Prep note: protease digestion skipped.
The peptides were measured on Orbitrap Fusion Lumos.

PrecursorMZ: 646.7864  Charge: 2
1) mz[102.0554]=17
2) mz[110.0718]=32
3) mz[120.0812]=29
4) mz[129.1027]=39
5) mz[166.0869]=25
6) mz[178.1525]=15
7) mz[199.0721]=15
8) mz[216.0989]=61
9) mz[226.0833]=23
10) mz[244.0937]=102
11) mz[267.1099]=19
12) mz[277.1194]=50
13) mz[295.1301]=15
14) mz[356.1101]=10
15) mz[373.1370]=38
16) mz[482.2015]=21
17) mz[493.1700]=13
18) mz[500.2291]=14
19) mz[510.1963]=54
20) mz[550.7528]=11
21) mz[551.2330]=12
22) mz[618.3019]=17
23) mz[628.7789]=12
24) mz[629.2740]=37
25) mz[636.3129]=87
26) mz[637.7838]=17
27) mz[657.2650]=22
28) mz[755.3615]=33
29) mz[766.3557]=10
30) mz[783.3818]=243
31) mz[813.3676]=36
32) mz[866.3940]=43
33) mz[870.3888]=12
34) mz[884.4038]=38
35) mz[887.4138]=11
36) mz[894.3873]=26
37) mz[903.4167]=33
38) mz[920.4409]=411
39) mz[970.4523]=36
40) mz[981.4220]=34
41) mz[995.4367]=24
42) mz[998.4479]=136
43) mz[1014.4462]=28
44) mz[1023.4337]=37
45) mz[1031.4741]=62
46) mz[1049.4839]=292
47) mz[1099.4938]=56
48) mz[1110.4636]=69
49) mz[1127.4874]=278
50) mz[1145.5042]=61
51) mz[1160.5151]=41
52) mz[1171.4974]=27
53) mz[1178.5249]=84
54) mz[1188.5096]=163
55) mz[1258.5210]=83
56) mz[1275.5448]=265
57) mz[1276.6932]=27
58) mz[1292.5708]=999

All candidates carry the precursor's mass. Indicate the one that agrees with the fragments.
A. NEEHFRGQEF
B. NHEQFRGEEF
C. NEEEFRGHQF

A: NEEHFRGQEF.

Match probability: 0.99
Explained peaks: y1 = 166.0869 | y2 = 295.1301 | y5 = 636.3129 | y6 = 783.3818 | y7 = 920.4409 | y8 = 1049.4839 | y9 = 1178.5249 | b2 = 244.0937 | b3 = 373.1370 | b4 = 510.1963 | b5 = 657.2650 | b6 = 813.3676 | b7 = 870.3888 | b8 = 998.4479 | b9 = 1127.4874 | y2-18 = 277.1194 | y5-18 = 618.3019 | y6-17 = 766.3557 | y7-17 = 903.4167 | y8-18 = 1031.4741 | y9-18 = 1160.5151 | b2-18 = 226.0833 | b3-17 = 356.1101 | b4-17 = 493.1700 | b8-17 = 981.4220 | b9-17 = 1110.4636 | a2 = 216.0989 | a4 = 482.2015 | a5 = 629.2740 | a8 = 970.4523 | a9 = 1099.4938 | precursor-18^2+ = 637.7838 | precursor = 1292.5708 | EH internal = 267.1099 | immonium E = 102.0554 | immonium H = 110.0718 | immonium F = 120.0812